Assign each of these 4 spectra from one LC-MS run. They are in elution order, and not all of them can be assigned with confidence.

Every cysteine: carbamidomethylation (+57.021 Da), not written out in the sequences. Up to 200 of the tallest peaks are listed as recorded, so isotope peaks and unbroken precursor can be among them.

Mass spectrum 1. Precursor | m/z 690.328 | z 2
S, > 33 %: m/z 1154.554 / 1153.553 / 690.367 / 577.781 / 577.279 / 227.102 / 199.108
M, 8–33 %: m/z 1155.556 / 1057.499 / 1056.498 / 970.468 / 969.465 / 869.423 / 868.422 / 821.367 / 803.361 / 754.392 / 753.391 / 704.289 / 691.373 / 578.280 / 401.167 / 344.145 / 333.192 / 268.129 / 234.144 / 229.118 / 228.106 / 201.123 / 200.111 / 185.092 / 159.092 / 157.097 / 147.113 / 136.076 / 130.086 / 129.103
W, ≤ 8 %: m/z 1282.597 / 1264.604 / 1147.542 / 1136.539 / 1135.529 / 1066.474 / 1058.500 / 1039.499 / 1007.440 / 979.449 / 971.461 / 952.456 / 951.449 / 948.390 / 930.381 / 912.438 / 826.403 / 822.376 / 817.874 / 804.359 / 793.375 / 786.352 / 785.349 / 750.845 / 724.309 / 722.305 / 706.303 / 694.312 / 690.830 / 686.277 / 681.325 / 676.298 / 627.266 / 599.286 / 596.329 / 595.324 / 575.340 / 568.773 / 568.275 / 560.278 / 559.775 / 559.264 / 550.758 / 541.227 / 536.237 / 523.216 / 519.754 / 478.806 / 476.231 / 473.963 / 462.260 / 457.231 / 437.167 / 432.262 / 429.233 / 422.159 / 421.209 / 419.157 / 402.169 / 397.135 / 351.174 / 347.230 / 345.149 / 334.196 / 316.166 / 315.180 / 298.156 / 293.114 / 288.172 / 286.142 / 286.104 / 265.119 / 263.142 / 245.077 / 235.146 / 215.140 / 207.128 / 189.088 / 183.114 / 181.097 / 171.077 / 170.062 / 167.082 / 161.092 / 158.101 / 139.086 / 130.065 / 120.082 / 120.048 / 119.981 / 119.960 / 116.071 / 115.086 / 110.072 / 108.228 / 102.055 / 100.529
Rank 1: PEPSTDGTYVWK
ID confidence: 0.99
Competing matches: none
PTMs: none
Explained intensity: 73%
Cleavages seen: 10 of 11
Source protein: Prenylcysteine oxidase 1 (PCYOX1, Q9UHG3)
Location: 395-406
Neutral mass: 1378.641 Da
Fragment ions: 102.055 [E immonium]; 129.103 [y1-H2O]; 130.086 [y1-NH3]; 136.076 [Y immonium]; 147.113 [y1]; 157.097 [internal-PS-CO]; 158.101 [internal-PS-CO 13C]; 159.092 [W immonium]; 161.092 [internal-ST-CO]; 167.082 [internal-PS-H2O]; 171.077 [internal-ST-H2O]; 185.092 [internal-PS]; 189.088 [internal-ST]; 199.108 [a2]; 200.111 [a2 13C]; 227.102 [b2]; 228.106 [b2 13C]; 265.119 [internal-TY]; 268.129 [internal-PST-H2O]; 286.142 [internal-PST]; 315.180 [y2-H2O]; 316.166 [y2-NH3]; 333.192 [y2]; 334.196 [y2 13C]; 401.167 [internal-PSTD]; 402.169 [internal-PSTD 13C]; 421.209 [internal-GTYV]; 432.262 [y3]; 437.167 [internal-DGTY]; 476.231 [y8-H2O 2+]; 519.754 [y9-H2O 2+]; 568.275 [y10-H2O 2+]; 568.773 [y10-H2O 2+ 13C]; 577.279 [y10 2+]; 577.781 [y10 2+ 13C]; 578.280 [y10 2+ 13C2]; 595.324 [y4]; 596.329 [y4 13C]; 627.266 [b6]; 681.325 [parent-H2O 2+]; 753.391 [y6]; 754.392 [y6 13C]; 868.422 [y7]; 869.423 [y7 13C]; 930.381 [b9-H2O]; 948.390 [b9]; 951.449 [y8-H2O]; 952.456 [y8-H2O 13C]; 969.465 [y8]; 970.468 [y8 13C]; 1056.498 [y9]; 1057.499 [y9 13C]; 1058.500 [y9 13C2]; 1153.553 [y10]; 1154.554 [y10 13C]; 1155.556 [y10 13C2]; 1282.597 [y11]

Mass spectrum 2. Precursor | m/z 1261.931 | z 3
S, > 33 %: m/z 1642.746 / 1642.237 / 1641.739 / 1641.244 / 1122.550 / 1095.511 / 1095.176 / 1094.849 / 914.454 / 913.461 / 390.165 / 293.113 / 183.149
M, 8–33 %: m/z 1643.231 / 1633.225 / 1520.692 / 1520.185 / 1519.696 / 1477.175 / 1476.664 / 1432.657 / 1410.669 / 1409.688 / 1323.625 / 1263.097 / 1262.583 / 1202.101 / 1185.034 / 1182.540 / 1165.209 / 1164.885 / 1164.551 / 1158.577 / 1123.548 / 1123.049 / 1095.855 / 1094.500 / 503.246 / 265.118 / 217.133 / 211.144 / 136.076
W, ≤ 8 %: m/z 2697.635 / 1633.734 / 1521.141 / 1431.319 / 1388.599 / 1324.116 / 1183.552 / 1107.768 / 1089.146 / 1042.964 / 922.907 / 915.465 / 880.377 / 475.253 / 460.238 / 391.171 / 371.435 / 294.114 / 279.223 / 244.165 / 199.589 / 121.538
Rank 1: YEPIPFSSSMNESAPTGITDHIVQGPDPNLEESPK
ID confidence: 0.60
Competing matches: none
Neutral mass: 3782.771 Da
Fragment ions: 136.076 [Y immonium]; 183.149 [internal-PI-CO]; 211.144 [internal-PI]; 244.165 [y2]; 265.118 [a2]; 293.113 [b2]; 294.114 [b2 13C]; 390.165 [b3]; 391.171 [b3 13C]; 460.238 [y4]; 475.253 [a4]; 503.246 [b4]; 913.461 [y8]; 1122.550 [y21 2+]; 1123.049 [y21 2+ 13C]; 1123.548 [y21 2+ 13C2]; 1164.551 [y11-H2O]; 1409.688 [y13]; 1641.244 [y31 2+]; 1641.739 [y31 2+ 13C]; 1642.237 [y31 2+ 13C2]; 1642.746 [y31 2+ 13C3]

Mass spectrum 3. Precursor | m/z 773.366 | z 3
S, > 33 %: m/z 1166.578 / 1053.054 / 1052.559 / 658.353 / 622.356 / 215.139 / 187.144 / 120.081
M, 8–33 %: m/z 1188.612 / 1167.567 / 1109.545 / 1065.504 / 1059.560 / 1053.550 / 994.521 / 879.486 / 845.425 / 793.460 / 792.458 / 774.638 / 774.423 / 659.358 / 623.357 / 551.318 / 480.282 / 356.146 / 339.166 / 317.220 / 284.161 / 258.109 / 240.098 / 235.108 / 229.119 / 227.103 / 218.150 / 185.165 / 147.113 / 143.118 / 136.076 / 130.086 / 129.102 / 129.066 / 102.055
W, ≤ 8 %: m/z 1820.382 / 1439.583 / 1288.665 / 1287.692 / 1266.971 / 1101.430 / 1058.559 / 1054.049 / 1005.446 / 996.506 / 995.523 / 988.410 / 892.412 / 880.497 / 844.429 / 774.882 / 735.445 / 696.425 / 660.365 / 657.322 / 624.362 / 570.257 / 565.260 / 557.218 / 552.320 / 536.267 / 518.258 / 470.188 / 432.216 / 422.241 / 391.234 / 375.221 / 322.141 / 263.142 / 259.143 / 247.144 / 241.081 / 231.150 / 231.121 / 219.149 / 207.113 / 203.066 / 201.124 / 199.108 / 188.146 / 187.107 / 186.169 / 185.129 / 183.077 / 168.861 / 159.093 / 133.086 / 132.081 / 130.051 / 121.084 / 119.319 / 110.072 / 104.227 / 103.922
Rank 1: TLSFSPEENFGDDSGLAAYVAK
ID confidence: 0.99
Competing matches: none
PTMs: none
Explained intensity: 56%
Cleavages seen: 15 of 21
Source protein: 2-Hydroxyacid oxidase 1 (HAO1, Q9UJM8)
Location: 190-211
Neutral mass: 2317.076 Da
Fragment ions: 102.055 [E immonium]; 120.081 [F immonium]; 121.084 [F immonium 13C]; 129.102 [y1-H2O]; 130.086 [y1-NH3]; 136.076 [Y immonium]; 147.113 [y1]; 185.129 [internal-LA]; 187.144 [a2]; 188.146 [a2 13C]; 199.108 [internal-PE-CO]; 201.124 [y2-NH3]; 203.066 [internal-DS]; 207.113 [internal-SF-CO]; 215.139 [b2]; 218.150 [y2]; 227.103 [internal-PE]; 235.108 [internal-SF]; 284.161 [b3-H2O]; 317.220 [y3]; 322.141 [internal-SFS]; 356.146 [internal-PEE]; 470.188 [internal-PEEN]; 480.282 [y4]; 518.258 [b5-H2O]; 536.267 [b5]; 551.318 [y5]; 552.320 [y5 13C]; 622.356 [y6]; 623.357 [y6 13C]; 624.362 [y6 13C2]; 657.322 [y13 2+]; 735.445 [y7]; 792.458 [y8]; 793.460 [y8 13C]; 879.486 [y9]; 880.497 [y9 13C]; 988.410 [b9-NH3]; 994.521 [y10]; 995.523 [y10 13C]; 1005.446 [b9]; 1109.545 [y11]; 1166.578 [y12]; 1439.583 [b13]

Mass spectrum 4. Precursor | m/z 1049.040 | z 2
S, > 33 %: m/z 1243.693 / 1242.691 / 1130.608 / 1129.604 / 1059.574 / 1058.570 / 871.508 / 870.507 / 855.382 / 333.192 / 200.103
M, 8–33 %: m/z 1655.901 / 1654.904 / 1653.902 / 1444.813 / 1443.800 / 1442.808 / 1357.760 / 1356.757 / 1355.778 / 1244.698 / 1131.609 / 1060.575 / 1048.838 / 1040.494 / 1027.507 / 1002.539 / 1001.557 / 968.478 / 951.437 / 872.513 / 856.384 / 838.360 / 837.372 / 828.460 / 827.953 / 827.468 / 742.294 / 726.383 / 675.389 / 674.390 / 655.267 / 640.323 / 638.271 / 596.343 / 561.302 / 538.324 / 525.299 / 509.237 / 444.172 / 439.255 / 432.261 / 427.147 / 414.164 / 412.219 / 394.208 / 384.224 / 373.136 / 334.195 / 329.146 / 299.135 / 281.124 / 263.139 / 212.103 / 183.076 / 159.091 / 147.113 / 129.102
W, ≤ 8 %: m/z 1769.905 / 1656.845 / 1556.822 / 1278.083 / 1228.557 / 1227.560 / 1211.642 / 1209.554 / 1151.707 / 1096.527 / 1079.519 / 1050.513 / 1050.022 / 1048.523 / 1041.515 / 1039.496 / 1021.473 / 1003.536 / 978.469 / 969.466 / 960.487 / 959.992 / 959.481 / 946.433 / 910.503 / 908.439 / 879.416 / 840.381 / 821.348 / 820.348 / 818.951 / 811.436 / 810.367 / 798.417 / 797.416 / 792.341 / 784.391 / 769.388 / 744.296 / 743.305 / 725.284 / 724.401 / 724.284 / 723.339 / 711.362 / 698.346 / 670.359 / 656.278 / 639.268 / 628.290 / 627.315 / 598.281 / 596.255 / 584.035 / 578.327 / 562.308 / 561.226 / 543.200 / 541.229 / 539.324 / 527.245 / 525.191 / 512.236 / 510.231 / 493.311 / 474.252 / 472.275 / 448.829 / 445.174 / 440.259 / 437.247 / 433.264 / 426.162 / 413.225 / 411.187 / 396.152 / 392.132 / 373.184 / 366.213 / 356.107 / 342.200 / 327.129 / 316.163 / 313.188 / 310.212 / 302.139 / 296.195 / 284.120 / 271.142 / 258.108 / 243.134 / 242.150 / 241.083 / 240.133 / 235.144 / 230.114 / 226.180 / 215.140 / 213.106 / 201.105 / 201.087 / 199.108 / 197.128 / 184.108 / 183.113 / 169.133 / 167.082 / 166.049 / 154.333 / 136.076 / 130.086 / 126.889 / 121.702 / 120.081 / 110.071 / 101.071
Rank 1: AQEDPNSIIAGMPVLEVWK
ID confidence: 0.99
Competing matches: none
PTMs: none
Explained intensity: 76%
Cleavages seen: 16 of 18
Source protein: NAD(P) transhydrogenase, mitochondrial (NNT, Q13423)
Location: 1016-1034
Neutral mass: 2096.065 Da
Fragment ions: 101.071 [Q immonium]; 129.102 [y1-H2O]; 130.086 [y1-NH3]; 147.113 [y1]; 159.091 [W immonium]; 169.133 [internal-PV-CO]; 183.076 [b2-NH3]; 184.108 [internal-PN-CO]; 197.128 [internal-PV]; 200.103 [b2]; 201.105 [b2 13C]; 212.103 [internal-PN]; 213.106 [internal-PN 13C]; 215.140 [internal-LE-CO]; 230.114 [internal-QE-CO]; 242.150 [internal-IAG]; 243.134 [internal-LE]; 258.108 [internal-QE]; 281.124 [internal-PNS-H2O]; 299.135 [internal-PNS]; 310.212 [internal-PVL]; 316.163 [y2-NH3]; 327.129 [internal-DPN]; 329.146 [b3]; 333.192 [y2]; 334.195 [y2 13C]; 342.200 [internal-VLE]; 373.136 [internal-QED]; 412.219 [internal-PNSI]; 413.225 [internal-PNSI 13C]; 414.164 [internal-DPNS]; 426.162 [b4-H2O]; 427.147 [b4-NH3]; 432.261 [y3]; 433.264 [y3 13C]; 439.255 [internal-PVLE]; 440.259 [internal-PVLE 13C]; 444.172 [b4]; 445.174 [b4 13C]; 525.299 [internal-PNSII]; 538.324 [internal-PVLEV]; 539.324 [internal-PVLEV 13C]; 541.229 [b5]; 561.302 [y4]; 562.308 [y4 13C]; 596.343 [internal-PNSIIA]; 655.267 [b6]; 674.390 [y5]; 675.389 [y5 13C]; 724.284 [b7-H2O]; 724.401 [internal-PVLEVW]; 742.294 [b7]; 818.951 [y15-NH3 2+]; 837.372 [b8-H2O]; 838.360 [b8-NH3]; 855.382 [b8]; 856.384 [b8 13C]; 870.507 [y7]; 871.508 [y7 13C]; 872.513 [y7 13C2]; 951.437 [b9-NH3]; 968.478 [b9]; 1001.557 [y8]; 1039.496 [b10]; 1058.570 [y9]; 1059.574 [y9 13C]; 1060.575 [y9 13C2]; 1096.527 [b11]; 1129.604 [y10]; 1130.608 [y10 13C]; 1131.609 [y10 13C2]; 1209.554 [b12-H2O]; 1227.560 [b12]; 1228.557 [b12 13C]; 1242.691 [y11]; 1243.693 [y11 13C]; 1244.698 [y11 13C2]; 1355.778 [y12]; 1442.808 [y13]; 1443.800 [y13 13C]; 1444.813 [y13 13C2]; 1653.902 [y15]; 1654.904 [y15 13C]; 1655.901 [y15 13C2]

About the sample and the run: The sample material stems from Homo sapiens. Experimental condition: method: Q Exactive, LC-MS/MS. The method of fragmentation was HCD.